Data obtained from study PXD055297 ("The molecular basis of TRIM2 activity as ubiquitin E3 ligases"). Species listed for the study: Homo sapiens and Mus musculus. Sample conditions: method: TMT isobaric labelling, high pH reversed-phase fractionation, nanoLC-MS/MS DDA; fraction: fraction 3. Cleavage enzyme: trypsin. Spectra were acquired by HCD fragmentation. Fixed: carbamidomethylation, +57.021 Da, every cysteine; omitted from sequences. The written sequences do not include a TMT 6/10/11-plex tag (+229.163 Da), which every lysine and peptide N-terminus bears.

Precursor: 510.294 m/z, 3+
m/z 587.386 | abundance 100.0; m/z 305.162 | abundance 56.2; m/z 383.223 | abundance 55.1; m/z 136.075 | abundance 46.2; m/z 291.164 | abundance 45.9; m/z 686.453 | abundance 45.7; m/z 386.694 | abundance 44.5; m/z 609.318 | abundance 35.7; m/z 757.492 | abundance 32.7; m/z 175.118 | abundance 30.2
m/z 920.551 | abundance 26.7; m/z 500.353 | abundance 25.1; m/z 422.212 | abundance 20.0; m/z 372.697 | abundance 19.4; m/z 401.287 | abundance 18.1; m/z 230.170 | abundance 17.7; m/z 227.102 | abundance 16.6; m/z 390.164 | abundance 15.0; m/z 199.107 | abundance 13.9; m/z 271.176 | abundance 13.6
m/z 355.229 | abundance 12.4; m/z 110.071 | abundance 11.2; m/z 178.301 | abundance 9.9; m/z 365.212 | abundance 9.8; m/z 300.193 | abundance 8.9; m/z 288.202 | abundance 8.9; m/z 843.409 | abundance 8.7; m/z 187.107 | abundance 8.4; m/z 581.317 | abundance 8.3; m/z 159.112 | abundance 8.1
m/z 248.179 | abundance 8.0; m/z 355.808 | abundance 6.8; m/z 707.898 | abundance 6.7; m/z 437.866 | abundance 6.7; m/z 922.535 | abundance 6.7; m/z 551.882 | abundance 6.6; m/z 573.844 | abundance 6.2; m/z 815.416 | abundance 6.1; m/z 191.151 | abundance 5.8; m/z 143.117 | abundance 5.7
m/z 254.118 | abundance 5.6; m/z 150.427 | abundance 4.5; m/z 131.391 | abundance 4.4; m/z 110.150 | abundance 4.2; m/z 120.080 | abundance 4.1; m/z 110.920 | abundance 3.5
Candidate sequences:
* H(+15.99)PEYAVSVLLR (confidence 75%)
Measured neutral mass: 1527.860 Da
Fragment annotation:
imm H 110.071
imm Y 136.075
internal VS-CO 159.112
y1 175.118
internal VS 187.107
internal PE-CO 199.107
internal PE 227.102
whole tag 230.170
y2-NH3 271.176
y2 288.202
internal SVL 300.193
b3++ 305.162
a1 355.229
b1 383.223
b4++ 386.694
internal PEY 390.164
y3 401.287
b5++ 422.212
y4 500.353
a3 581.317
y5 587.386
b3 609.318
y6 686.453
y7 757.492
y8 920.551